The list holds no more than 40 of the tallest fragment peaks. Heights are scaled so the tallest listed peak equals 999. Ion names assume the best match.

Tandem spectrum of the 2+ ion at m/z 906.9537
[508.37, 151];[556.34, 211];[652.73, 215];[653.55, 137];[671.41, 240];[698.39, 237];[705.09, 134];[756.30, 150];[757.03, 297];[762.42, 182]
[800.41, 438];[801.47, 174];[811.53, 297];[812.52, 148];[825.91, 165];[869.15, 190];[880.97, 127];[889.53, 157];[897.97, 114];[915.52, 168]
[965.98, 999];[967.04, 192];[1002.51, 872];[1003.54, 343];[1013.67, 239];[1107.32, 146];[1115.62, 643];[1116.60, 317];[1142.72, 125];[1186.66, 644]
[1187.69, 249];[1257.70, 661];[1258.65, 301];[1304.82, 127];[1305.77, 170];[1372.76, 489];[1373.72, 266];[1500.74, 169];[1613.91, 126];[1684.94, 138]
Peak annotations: 508.37 y4 | 556.34 b5 | 671.41 y5 | 698.39 b7 | 800.41 y6 | 801.47 y6 isotope | 811.53 b8 | 812.52 b8 isotope | 897.97 prec-H2O++ | 915.52 y7 | 1002.51 y8 | 1003.54 y8 isotope | 1013.67 b10 | 1115.62 y9 | 1116.60 y9 isotope | 1142.72 b11 | 1186.66 y10 | 1187.69 y10 isotope | 1257.70 y11 | 1258.65 y11 isotope | 1305.77 b12 | 1372.76 y12 | 1373.72 y12 isotope | 1500.74 y13 | 1613.91 y14 | 1684.94 y15
Candidate peptides:
  KALQDAALSDEYFVSR (almost certain)
Calculated mass: 1811.9054 Da | Precursor error: -6.9 ppm | Intensity explained: 71% | Source protein: Citrate synthase (CHLRE_03g149100v5, A0A2K3DVJ7) | Residues: 381-396 | Measured neutral mass: 1811.893 Da | Stretches of unproven order: F13-R16

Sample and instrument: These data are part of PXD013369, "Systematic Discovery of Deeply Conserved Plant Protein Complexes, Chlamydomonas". Derived from Chlamydomonas reinhardtii. Recorded for this sample: run type: fraction series; strain: UTEX 2337 (cell wall-less); material: whole cells; extract: nuclear extract (CelLytic PN kit); method: size exclusion fractionation (BioSep-SEC-s4000), Orbitrap Fusion; fraction: 34. Enzymatic digestion was performed using trypsin. Fragment tolerance: 0.5 m/z.